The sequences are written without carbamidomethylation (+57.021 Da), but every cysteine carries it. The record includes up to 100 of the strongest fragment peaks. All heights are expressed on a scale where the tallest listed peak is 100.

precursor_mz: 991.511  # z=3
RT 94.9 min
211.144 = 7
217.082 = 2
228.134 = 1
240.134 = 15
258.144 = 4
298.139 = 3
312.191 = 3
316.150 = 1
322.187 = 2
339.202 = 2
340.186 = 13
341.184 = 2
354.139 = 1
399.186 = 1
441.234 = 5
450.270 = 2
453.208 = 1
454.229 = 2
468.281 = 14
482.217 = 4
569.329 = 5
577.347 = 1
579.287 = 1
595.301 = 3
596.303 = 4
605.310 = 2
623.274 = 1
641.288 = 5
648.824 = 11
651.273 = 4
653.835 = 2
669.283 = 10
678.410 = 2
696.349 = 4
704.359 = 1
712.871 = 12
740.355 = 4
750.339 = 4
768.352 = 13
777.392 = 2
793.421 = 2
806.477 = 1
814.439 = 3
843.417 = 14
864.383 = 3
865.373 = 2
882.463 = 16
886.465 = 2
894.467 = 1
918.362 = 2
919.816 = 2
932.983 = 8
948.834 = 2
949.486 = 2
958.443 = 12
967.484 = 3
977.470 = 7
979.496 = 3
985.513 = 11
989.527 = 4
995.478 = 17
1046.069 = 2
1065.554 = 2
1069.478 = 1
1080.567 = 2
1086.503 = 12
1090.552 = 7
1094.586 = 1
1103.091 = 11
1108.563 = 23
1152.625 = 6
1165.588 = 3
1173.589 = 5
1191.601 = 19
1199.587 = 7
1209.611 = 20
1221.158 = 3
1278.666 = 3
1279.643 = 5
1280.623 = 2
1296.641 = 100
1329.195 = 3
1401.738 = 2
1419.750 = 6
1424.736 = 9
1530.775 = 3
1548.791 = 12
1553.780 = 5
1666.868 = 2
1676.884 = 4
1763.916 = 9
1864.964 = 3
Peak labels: y2 +FR (322.187); y3 +C (482.217); y4 +L (595.301); y5 +T (696.349); y6 +F (843.417); y7 +N(+0.98) (958.443); y8 +Q (1086.503); y9 +L (1199.587); y10 +P (1296.641); y10^2+ (648.824); y11 +K (1424.736); y11^2+ (712.871); y12 +E (1553.780); y12^2+ (777.392); y13 +L (1666.868); y14 +P (1763.916); y14^2+ (882.463); y15 +T (1864.964); y15^2+ (932.983); y16^2+ +I (989.527); y17^2+ +L (1046.069); y18^2+ +N (1103.091); y19^2+ +V (1152.625); y20^2+ +H (1221.158); y21^2+ +D (1278.666); y22^2+ +T (1329.195); y22^3+ (886.465); b2 +ES (217.082); b3 +V (316.150); b6 +TDH (669.283); b7 +V (768.352); b9 +NL (995.478); b10 +I (1108.563); b11 +T (1209.611); b11^2+ (605.310); b12^2+ +P (653.835); b13 +L (1419.750); b14 +E (1548.791); b15 +K (1676.884); b19^2+ (1065.554); y8-17 (1069.478); y11-17^2+ (704.359); y18-17^2+ (1094.586); b3-18 (298.139); b4-18 (399.186); b6-18 (651.273); b7-18 (750.339); b8-18 (864.383); b8-17 (865.373); b9-18 (977.470); b10-18 (1090.552); b11-18 (1191.601); b11-18^2+ (596.303); b13-18 (1401.738); b14-18 (1530.775); a6 (641.288); a7 (740.355); a9 (967.484); a10 (1080.567); p-18^3+ (985.513); internal PL (211.144); internal NL (228.134); internal EK-18 (240.134); internal EK (258.144); internal ITP (312.191); internal PLQ (339.202); internal PLE (340.186); internal TDH (354.139); internal TPLE (441.234); internal VTDH (453.208); internal PLQN(+0.98) (454.229); internal PLEK (468.281)
Proposed peptide: ESVTDHVNLITPLEKPLQN(+0.98)FTLCFR
Estimated confidence: firm, 99%
Modified residues: deamidation on N19 | Formula: C133H210N34O41S | Explained intensity: 92% | Taxon: Homo sapiens | Observed mass: 2971.511 Da | Stretches of unproven order: E1-S2, F24-R25

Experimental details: Sample source (organism): Homo sapiens. Sample conditions: material: lung tissue; clinical group: lung adenocarcinoma tumor; method: nanoLC-MS/MS, Q Exactive Plus, data-dependent, label-free. The enzyme used for digestion was trypsin. Precursor fragmentation: HCD.